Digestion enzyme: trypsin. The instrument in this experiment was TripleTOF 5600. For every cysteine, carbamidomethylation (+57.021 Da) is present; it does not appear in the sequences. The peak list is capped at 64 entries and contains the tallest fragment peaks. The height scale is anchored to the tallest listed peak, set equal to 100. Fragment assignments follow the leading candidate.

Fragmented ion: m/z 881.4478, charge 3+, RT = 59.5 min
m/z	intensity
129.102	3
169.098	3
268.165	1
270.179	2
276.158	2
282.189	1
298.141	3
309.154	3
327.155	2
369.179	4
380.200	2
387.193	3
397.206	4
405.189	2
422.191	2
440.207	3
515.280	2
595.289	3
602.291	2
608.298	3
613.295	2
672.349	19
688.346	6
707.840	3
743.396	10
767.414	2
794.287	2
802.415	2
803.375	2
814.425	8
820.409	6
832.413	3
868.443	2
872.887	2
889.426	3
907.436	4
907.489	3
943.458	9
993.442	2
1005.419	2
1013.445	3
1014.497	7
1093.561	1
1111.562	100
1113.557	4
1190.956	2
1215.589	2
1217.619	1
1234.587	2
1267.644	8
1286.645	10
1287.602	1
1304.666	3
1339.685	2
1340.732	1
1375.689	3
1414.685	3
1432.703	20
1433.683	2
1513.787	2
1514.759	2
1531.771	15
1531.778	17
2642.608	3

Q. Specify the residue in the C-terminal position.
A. Lysine, K.

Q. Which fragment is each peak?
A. 129.102 (y1-H2O+); 169.098 (internal PA); 268.165 (internal VPA); 270.179 (b3+); 276.158 (y2+); 298.141 (internal PAE); 387.193 (y3-H2O+); 397.206 (internal VPAE); 515.280 (b6+); 672.349 (y6+); 743.396 (y7+); 802.415 (b9-H2O+); 814.425 (y8+); 820.409 (b9+); 868.443 (y19++); 889.426 (b10-H2O+); 907.436 (b10+); 943.458 (y9+); 1014.497 (y10+); 1093.561 (y11-H2O+); 1111.562 (y11+); 1215.589 (b14-H2O+); 1267.644 (y13+); 1286.645 (b15-H2O+); 1304.666 (b15+); 1375.689 (b16+); 1414.685 (b17-H2O+); 1432.703 (b17+); 1513.787 (b18-H2O+); 1531.778 (b18+)

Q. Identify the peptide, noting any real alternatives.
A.
1. LGVSASSFASPAGTAAGVPAEAAPAVEEK: 99%

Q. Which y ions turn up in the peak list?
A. y2, y6, y7, y8, y9, y10, y11, y13 and y19.